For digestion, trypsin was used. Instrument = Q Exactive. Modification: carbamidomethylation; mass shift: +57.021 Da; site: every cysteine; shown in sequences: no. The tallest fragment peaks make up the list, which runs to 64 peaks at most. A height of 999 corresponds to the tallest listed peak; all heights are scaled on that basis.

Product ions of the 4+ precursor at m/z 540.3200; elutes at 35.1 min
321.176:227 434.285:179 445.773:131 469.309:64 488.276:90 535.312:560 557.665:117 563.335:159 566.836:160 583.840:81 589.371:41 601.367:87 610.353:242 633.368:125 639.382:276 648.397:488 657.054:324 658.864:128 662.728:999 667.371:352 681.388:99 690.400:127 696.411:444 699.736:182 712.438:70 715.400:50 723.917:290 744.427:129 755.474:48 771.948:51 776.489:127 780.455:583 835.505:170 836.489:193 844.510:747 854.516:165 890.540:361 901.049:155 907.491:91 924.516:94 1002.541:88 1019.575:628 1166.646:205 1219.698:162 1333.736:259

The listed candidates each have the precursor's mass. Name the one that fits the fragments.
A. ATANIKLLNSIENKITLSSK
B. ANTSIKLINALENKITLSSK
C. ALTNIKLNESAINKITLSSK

A
Per candidate, the matched b and y ions number 20 for A, 10 for B and 7 for C.

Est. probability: 0.99
Fragment annotation: y3 at 321.176; y8++ at 445.773; y5 at 535.312; y15+++ at 563.335; y10++ at 566.836; y11++ at 610.353; y6 at 648.397; y12-NH3++ at 658.864; y18+++ at 662.728; y12++ at 667.371; y19+++ at 696.411; b7 at 712.438; y13-NH3++ at 715.400; y13++ at 723.917; y14-NH3++ at 771.948; y7 at 776.489; y14++ at 780.455; y15-H2O++ at 835.505; y15++ at 844.510; y8 at 890.540; y16++ at 901.049; y9-NH3 at 1002.541; y9 at 1019.575; y11 at 1219.698; y12 at 1333.736